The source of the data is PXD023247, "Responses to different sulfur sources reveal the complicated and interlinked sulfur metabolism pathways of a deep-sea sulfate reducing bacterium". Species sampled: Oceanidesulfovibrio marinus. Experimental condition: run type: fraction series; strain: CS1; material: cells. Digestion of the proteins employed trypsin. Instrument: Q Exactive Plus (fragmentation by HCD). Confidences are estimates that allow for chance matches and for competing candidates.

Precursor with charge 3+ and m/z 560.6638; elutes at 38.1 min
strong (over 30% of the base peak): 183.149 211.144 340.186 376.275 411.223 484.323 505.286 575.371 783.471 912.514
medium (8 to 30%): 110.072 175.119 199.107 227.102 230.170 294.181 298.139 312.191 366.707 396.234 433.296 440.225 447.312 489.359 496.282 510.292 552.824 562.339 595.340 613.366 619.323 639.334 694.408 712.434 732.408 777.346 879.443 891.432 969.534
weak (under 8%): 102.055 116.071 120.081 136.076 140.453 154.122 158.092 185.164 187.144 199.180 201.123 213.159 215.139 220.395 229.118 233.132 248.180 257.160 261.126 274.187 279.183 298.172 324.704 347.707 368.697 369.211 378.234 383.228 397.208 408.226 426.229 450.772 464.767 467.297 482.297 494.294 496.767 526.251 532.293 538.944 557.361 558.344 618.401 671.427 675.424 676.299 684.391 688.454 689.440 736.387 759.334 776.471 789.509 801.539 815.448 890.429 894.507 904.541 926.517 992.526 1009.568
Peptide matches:
- (+229.16)-SSSGALM(+15.99)LIQAK(+229.16): highly likely
Modifications: a TMT 6/10/11-plex tag on the N-terminus, oxidation on M7 and a TMT 6/10/11-plex tag on K12
Calculated mass: 1678.9693 Da
Precursor mass error: +0.1 ppm
Bonds covered: 7 of 11
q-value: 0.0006
Source protein: Branched-chain amino acid ABC transporter substrate-binding protein (DQK91_04950, A0A6P1ZNW6)
Organism: Oceanidesulfovibrio marinus
Precursor neutral mass: 1678.970 Da
Residues whose order the peaks leave open: S1-A5
Annotation: 376.28 [y1]; 447.31 [y2]; 575.37 [y3]; 688.45 [y4]; 801.54 [y5]; 619.32 [b5]; 732.41 [b6]; 879.44 [b7]; 992.53 [b8]; 557.36 [y3-H2O]; 558.34 [y3-NH3]; 671.43 [y4-NH3]; 815.45 [b7-CH4SO]; 230.17 [cleaved tag]